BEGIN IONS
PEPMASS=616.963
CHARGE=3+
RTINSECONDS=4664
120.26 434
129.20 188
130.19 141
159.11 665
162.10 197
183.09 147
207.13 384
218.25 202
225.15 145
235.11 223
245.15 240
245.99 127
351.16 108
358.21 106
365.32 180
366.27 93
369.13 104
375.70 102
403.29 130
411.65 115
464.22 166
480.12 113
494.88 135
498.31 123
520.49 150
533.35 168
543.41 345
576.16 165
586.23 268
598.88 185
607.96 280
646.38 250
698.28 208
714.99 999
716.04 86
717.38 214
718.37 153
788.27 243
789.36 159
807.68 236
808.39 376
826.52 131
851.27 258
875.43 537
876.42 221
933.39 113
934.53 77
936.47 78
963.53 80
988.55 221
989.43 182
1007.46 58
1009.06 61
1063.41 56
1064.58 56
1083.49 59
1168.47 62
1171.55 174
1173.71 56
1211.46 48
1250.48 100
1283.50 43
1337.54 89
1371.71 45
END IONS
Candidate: FSWGAEC[+57.0215]K[+57.0215]QYAVFAK (90%)
Modifications: carbamidomethylation on C7 and carbamidomethylation on K8 | Molecular formula: C86H121N21O23S | Calculated mass: 1847.8665 Da | Share of listed intensity explained: 42% | Cleavages seen: 9 of 14 | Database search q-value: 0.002
Identified fragments: {"Imm-F": 120.26, "y1-H2O": 129.20, "Imm-W": 159.11, "y3++": 183.09, "a2": 207.13, "y2": 218.25, "b2": 235.11, "y3": 365.32, "b3-H2O": 403.29, "y4": 464.22, "b9++": 576.16, "y9++": 586.23, "y6": 698.28, "y12++": 714.99, "b13-H2O++ or y13++": 807.68, "y7": 826.52, "y9": 1171.55, "y10-NH3": 1283.50, "y11": 1371.71}

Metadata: Derived from Danio rerio. The study characterises extracellular vesicles (exosomes) in zebrafish using CD63-pHluorin as a marker. EVs from cultured zebrafish fibroblasts were profiled first. Then EVs from dissociated 3 dpf embryos expressing CD63-pHluorin in the yolk syncytial layer were enriched by GFP-trap and compared with a background pull-down from non-expressing control embryos. Enzyme used for proteolysis: trypsin. Fragmentation: HCD; instrument: LTQ Orbitrap. The fragment scans are low resolution (about ±0.5 m/z).